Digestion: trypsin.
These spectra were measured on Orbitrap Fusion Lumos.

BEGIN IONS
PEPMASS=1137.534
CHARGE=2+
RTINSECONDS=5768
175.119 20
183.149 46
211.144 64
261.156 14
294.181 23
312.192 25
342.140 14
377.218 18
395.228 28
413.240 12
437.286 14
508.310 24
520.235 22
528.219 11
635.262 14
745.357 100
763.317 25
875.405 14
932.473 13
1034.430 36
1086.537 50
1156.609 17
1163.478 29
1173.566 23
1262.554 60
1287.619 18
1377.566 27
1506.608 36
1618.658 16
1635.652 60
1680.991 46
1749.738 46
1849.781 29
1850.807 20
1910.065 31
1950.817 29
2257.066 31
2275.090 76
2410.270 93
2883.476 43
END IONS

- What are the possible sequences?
  1) IPLTTIEEDVEC[Carbamidomethyl]EPSAWER, probability 0.99

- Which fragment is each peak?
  {"y1": 175.119, "a2": 183.149, "b2": 211.144, "int PLT-H2O": 294.181, "int PLT": 312.192, "int PLTT": 413.240, "b5-H2O": 508.310, "y6": 745.357, "y8": 1034.430, "y9": 1163.478, "y10": 1262.554, "y11": 1377.566, "y12": 1506.608, "y13": 1635.652, "y15": 1849.781, "y16": 1950.817}